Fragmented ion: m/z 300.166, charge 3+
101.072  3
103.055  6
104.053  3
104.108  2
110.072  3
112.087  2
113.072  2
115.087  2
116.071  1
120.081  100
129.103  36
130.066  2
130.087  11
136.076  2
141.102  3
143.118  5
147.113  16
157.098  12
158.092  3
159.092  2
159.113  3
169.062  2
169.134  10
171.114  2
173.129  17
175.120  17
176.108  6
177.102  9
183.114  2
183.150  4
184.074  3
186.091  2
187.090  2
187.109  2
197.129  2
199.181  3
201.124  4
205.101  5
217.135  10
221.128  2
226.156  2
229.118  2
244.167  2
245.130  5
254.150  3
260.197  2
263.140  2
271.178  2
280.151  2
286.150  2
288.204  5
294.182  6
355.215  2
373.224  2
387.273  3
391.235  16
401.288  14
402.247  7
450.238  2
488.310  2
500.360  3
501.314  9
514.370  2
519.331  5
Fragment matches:
* 147.113 = y(1) +K
* 294.182 = y(2) +F
* 391.235 = y(3) +P
* 519.331 = y(4) +K
* 129.103 = y(1)-H2O
* 130.087 = y(1)-NH3
* 373.224 = y(3)-H2O
* 221.128 = a(2)
* 104.053 = imm. M
* 120.081 = imm. F
ID: FTMKPFK (confident)
Mods: none; Elemental formula: C44H67N9O9S; Intensity explained: 47%; Cleavages seen: 4 of 6; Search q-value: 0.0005; From protein: U3 small nucleolar ribonucleoprotein protein IMP4 (NCU04243, Q1K7J4); Location: 259-265; Measured neutral mass: 897.476 Da

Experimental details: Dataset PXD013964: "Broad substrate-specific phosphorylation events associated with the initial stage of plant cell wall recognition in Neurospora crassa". The biological source of the sample is Neurospora crassa. Mycelia lysed, reduced, alkylated, trypsin digested, C18 desalted; 200 µg peptides enriched for phosphopeptides by Fe3+-NTA IMAC; label-free LC-MS/MS on Q Exactive (HF) for global and phospho-proteome. Recorded for this sample: strain: FGSC 2489; genotype: wild type; medium: Vogel's salts, pre-grown on 2% sucrose; treatment: D-xylose; dose: 2 mM; time: 2 minute. The digesting enzyme was trypsin.